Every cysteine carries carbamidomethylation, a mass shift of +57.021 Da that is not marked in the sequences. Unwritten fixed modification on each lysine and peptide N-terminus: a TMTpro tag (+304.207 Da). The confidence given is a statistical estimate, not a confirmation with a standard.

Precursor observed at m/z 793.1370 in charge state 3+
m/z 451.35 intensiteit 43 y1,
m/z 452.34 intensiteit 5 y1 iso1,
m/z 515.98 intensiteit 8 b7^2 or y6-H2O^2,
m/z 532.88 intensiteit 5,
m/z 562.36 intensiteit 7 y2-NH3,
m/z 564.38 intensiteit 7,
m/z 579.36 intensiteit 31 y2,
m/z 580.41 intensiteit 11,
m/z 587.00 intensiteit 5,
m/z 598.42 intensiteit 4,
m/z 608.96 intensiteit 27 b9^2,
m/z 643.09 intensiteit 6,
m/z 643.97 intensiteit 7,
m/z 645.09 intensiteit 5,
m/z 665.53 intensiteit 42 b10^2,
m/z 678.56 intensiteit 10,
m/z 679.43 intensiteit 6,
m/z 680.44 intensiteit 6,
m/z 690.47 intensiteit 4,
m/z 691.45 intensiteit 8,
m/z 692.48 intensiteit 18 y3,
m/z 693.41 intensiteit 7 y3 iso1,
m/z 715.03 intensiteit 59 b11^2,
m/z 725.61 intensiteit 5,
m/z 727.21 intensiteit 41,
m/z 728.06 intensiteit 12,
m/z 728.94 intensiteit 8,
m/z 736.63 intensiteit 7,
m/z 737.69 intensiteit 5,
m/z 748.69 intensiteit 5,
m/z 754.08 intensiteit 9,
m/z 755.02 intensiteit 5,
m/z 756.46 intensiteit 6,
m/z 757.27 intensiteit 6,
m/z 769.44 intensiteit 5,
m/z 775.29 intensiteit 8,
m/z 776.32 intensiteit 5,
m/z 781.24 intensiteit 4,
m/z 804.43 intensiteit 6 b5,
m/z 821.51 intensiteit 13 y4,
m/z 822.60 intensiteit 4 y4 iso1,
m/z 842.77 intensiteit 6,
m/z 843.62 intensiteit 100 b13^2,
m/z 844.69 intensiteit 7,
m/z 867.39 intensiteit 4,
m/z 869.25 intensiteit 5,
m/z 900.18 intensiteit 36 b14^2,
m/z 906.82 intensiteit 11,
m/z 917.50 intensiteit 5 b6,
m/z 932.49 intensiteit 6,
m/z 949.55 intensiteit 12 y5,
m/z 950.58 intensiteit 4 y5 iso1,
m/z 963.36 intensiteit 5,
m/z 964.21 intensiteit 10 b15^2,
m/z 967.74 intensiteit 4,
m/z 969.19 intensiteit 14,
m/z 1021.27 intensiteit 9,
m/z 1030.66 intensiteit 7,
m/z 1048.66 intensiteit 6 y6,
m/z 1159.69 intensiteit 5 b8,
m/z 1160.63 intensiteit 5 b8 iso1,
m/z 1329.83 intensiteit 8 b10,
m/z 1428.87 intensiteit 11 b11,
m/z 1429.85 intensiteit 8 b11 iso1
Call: AQATQLLEGLVQELQK
Confidence in the match: secure, 99%
Modified residues: only the fixed ones; Monoisotopic mass: 2376.3874 Da; Precursor error: +0.8 ppm; Bonds covered: 10 of 15; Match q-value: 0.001; Taxon: Homo sapiens; Observed mass: 2376.389 Da; Order not shown by the fragments: A1-Q5, L7-E8

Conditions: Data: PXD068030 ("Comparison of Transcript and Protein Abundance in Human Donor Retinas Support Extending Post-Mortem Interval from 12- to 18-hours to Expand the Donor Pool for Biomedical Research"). Sample from Homo sapiens. Conditions of this sample: material: retina (macular punch inferior to fovea); mixed in multiplex: post-mortem interval 12 h and 18 h, 7 donors; fraction: high pH fraction 33% acetonitrile. Peptides were produced with trypsin as the protease. Data were collected with CID fragmentation on Orbitrap Eclipse. Fragments were measured at unit resolution, so match them within 0.5 m/z.